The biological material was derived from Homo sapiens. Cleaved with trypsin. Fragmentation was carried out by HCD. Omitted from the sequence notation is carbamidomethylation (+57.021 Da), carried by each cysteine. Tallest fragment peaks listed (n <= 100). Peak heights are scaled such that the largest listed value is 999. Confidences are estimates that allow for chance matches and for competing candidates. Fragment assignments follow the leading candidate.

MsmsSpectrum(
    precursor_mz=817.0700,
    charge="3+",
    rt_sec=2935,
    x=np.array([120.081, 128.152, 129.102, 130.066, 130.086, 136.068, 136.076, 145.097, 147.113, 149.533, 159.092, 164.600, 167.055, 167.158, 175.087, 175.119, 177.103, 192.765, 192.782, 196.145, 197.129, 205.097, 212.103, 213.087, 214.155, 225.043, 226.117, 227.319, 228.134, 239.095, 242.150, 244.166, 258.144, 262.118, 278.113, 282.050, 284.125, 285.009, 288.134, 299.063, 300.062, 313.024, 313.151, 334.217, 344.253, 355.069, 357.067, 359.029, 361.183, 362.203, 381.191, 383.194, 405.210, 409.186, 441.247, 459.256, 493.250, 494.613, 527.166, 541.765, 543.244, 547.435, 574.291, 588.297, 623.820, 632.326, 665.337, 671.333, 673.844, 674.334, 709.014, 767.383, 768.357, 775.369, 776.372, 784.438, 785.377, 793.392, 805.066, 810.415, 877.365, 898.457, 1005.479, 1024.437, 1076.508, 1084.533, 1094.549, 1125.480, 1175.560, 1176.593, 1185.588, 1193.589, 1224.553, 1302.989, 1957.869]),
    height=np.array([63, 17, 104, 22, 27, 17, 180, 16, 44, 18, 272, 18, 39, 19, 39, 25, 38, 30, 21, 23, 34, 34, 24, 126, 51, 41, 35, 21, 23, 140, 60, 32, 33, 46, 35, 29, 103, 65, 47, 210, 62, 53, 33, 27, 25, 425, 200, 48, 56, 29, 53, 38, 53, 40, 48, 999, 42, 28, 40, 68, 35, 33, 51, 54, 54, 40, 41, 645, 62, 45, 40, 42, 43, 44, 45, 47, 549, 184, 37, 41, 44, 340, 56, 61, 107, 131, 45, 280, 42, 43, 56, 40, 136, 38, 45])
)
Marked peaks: 147.113 (y1 +K), 362.203 (y3 +SQ), 459.256 (y4 +P), 574.291 (y5 +D), 671.333 (y6 +P), 785.377 (y7 +N), 898.457 (y8 +L), 1084.533 (y9 +W), 1185.588 (y10 +T), 242.150 (b2 +QL), 405.210 (b3 +Y), 1193.589 (b10), 776.372 (b13^2 +ATW), 129.102 (y1-18), 130.086 (y1-17), 258.144 (y2-17), 441.247 (y4-18), 768.357 (y7-17), 793.392 (b6-18), 1005.479 (b8-18), 1076.508 (b9-18), 1175.560 (b10-18), 588.297 (b10-18^2), 674.334 (b12-18^2), 214.155 (a2), 212.103 (int(NP)), 213.087 (int(PD)), 228.134 (int(LN)), 284.125 (int(PDA)), 288.134 (int(TW)), 313.151 (int(PSQ)), 383.194 (int(PDAV)), 136.076 (imm(Y)), 159.092 (imm(W))
Shortlist:
1) QLYN(deam)KYPDAVATWLNPDPSQK | strong, 90%
Elemental formula: C112H165N27O35
Calculated monoisotopic mass: 2448.1961 Da
Precursor error: -3.3 ppm
Cleavages seen: 12 of 20
Species: Homo sapiens
Residues the ladder does not order: Q1-L2, N4-V10, S19-Q20